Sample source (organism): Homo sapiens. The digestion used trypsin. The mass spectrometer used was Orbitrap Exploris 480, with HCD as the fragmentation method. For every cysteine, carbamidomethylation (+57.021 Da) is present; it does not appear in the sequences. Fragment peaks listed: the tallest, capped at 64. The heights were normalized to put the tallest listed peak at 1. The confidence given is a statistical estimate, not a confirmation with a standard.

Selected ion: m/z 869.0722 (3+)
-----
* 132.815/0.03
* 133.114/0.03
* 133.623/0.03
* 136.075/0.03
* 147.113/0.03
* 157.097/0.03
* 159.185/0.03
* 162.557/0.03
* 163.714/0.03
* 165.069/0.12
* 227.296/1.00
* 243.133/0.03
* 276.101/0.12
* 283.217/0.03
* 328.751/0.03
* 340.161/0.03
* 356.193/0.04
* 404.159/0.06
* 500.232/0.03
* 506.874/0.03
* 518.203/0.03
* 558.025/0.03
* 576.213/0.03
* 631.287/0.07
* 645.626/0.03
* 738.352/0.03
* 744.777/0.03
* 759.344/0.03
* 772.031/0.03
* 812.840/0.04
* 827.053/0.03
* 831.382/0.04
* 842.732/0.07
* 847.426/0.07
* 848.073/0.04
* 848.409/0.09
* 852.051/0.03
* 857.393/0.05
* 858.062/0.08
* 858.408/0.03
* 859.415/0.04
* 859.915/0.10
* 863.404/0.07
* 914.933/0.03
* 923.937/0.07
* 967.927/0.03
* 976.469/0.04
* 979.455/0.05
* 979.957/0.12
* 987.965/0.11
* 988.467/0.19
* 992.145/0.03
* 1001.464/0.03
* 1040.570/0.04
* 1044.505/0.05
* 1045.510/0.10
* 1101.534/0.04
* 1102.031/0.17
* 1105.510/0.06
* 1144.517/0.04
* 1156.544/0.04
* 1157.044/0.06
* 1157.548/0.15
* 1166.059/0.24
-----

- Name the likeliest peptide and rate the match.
  1) M(ox)QQNIQELEEQLEEEESARQK [very strong]

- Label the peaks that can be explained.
  147.113 y1 +K
847.426 y7
976.469 y8 +E
1105.510 y9 +E
738.352 y12^2+ +EQL
859.415 y14^2+ +LE
923.937 y15^2+ +E
987.965 y16^2+ +Q
1044.505 y17^2+ +I
1101.534 y18^2+ +N
276.101 b2 +M(ox)Q
404.159 b3 +Q
518.203 b4 +N
631.287 b5 +I
759.344 b6 +Q
1001.464 b8 +EL
914.933 y15-H2O^2+
979.455 y16-NH3^2+
1156.544 y19-H2O^2+
1157.044 y19-NH3^2+
340.161 b3-CH4SO
863.404 precursor-NH3^3+
356.193 internal QNI
500.232 internal QELE
979.957 y16-NH3^2+ iso1
988.467 y16^2+ iso1
1157.548 y19-NH3^2+ iso1

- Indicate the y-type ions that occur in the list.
  y1, y7, y8, y9, y12, y14, y15, y16, y17 and y18.

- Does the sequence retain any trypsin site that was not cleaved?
  Count: 1. Location: after R19.